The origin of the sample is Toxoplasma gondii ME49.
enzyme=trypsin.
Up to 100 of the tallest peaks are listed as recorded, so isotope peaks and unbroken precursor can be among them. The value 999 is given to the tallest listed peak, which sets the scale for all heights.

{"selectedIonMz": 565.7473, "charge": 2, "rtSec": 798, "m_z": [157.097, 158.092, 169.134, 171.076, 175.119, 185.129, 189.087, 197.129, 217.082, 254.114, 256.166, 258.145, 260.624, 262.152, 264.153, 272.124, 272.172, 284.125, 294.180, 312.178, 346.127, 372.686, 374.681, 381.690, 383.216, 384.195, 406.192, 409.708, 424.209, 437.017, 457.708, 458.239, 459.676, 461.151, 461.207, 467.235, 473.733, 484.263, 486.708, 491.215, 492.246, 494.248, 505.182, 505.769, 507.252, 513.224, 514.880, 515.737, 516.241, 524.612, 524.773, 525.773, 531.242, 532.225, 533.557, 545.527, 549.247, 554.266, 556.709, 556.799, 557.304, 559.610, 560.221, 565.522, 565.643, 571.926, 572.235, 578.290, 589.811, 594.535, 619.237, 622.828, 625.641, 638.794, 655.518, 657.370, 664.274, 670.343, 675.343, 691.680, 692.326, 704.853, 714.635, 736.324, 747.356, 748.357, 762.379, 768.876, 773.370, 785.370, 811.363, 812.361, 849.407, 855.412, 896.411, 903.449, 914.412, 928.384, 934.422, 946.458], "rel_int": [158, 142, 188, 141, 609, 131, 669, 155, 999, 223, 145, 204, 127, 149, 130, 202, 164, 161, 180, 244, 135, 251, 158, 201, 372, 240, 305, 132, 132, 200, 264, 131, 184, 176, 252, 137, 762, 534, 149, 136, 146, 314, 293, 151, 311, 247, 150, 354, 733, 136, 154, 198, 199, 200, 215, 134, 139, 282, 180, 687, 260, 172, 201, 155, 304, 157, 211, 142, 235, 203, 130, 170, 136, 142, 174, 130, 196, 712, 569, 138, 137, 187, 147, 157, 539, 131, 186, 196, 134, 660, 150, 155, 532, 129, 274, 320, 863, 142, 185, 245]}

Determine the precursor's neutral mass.
1129.480 Da, calculated as (m/z − 1.00728) × 2.

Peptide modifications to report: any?
The answer is no.

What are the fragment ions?
y1 +R 175.119
y2 +H 312.178
y3 +A 383.216
y4 +T 484.263
y5 +W 670.343
y6 +D 785.370
y7 +E 914.412
y7++ 457.708
b2 +SE 217.082
b3 +E 346.127
b4 +D 461.151
y1-NH3 158.092
y4-NH3 467.235
y8-H2O++ 513.224
a2 189.087

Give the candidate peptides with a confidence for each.
SEEDWTAHR
Probability: 99%
Also possible: n/a